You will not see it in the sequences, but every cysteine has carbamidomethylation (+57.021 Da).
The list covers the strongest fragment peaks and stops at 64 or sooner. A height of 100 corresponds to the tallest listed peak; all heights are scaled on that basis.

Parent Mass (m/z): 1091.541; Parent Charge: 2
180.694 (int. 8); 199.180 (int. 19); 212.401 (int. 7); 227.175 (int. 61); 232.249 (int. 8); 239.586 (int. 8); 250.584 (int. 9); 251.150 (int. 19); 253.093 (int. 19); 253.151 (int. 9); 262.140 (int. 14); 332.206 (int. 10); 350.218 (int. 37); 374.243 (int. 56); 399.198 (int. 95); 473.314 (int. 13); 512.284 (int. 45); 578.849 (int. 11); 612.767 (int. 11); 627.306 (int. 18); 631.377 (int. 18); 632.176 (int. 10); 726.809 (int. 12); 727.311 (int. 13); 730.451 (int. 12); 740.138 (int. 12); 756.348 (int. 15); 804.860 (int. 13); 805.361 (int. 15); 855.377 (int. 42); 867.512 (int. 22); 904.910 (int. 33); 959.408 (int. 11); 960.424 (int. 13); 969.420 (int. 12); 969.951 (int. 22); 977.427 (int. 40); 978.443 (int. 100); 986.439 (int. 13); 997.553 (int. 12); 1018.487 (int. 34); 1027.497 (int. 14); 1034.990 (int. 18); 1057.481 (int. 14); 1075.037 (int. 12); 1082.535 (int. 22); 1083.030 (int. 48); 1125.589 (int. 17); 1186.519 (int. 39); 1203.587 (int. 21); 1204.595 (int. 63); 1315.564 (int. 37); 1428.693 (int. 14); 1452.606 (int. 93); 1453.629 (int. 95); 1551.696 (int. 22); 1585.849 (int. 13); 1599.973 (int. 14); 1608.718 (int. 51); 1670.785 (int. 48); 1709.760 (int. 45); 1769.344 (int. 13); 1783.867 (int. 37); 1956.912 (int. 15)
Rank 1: ILFVTGVHEEATEEDIHDK
Confidence in the match: 0.99
Modifications: none | Formula: C96H148N24O34 | Cleavages seen: 17 of 18 | Species: Homo sapiens
Peak identities: 262.140 is y2, 399.198 is y3, 512.284 is y4, 627.306 is y5, 756.348 is y6, 986.439 is y8, 1057.481 is y9, 1186.519 is y10, 1315.564 is y11, 1452.606 is y12, 726.809 is y12++, 1551.696 is y13, 1608.718 is y14, 804.860 is y14++, 1709.760 is y15, 855.377 is y15++, 904.910 is y16++, 978.443 is y17++, 1034.990 is y18++, 227.175 is b2, 374.243 is b3, 473.314 is b4, 631.377 is b6, 730.451 is b7, 867.512 is b8, 1125.589 is b10, 1670.785 is b15, 1783.867 is b16, 1018.487 is b18++, 969.420 is y8-NH3, 969.951 is y17-NH3++, 199.180 is a2, 1082.535 is parent-H2O++, 1083.030 is parent-NH3++, 251.150 is internal IH, 253.093 is internal HD, 727.311 is y12++ iso1, 805.361 is y14++ iso1

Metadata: Derived from Homo sapiens. Conditions of this sample: material: peripheral blood mononuclear cell nuclear extract; treatment: none (nuclear proteome); extract: nuclear extract, FASP digest; method: label-free, SAX fractionation; fraction: SAX pH 4. The method of fragmentation was HCD.